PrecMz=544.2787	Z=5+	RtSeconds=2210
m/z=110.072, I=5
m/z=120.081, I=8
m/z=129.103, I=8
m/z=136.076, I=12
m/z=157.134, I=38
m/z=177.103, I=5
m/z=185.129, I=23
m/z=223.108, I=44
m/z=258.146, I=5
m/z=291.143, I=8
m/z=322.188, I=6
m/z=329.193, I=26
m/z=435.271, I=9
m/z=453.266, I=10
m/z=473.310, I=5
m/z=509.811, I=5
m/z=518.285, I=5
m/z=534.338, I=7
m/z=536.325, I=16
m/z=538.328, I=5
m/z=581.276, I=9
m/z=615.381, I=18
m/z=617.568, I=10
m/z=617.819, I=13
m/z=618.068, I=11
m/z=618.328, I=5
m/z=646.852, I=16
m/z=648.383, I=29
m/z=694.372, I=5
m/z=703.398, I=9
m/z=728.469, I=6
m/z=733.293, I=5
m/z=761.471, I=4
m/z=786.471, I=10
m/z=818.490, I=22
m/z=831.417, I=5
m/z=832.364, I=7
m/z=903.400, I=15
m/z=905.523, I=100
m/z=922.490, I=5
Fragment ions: imm. H 110.072, imm. Y 136.076, a2 223.108, int. GTV 258.146, y5(2+) 291.143, y3 329.193, y9(2+) 518.285, y5 581.276, y11(2+) 618.328, y12(2+) 646.852, y6 694.372, y13(2+) 703.398, y8 922.490
Suggested sequence: SYDEM(+15.99)EKDGKILGTVIDILHDPGR - 90%
PTMs: oxidation on M5 | Theoretical neutral mass: 2716.3378 Da | Precursor mass error: +7.1 ppm | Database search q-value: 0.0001 | Protein: Large ribosomal subunit protein uL2 (rpl2, Q6LX08) | Location: 32-55 | Organism: Methanococcus maripaludis | Neutral mass: 2716.357 Da | Order taken from the database: S1-I11, T14-V15, D17-I18, H20-D21, P22-R24
Looks chimeric with: GFDHFEVALAAVVQK, charge 3, m/z 544.29; its peaks: y4 473.310, y6 615.381, y7 728.469, b6 733.293, b7 832.364, b8 903.400

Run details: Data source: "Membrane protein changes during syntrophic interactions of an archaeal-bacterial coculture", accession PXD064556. The study covers Nitratidesulfovibrio vulgaris str. Hildenborough and Methanococcus maripaludis S2. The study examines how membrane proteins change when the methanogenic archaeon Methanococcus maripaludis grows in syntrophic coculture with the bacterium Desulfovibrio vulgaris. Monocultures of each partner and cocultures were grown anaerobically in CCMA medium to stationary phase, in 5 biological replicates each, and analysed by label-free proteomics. Recorded for this sample: treatment: monoculture; material: whole cells; medium: CCMA medium, anaerobic, 37 °C; time: stationary phase. The enzyme used for digestion was trypsin. Fragment spectra were generated by HCD and measured on Orbitrap Exploris 480.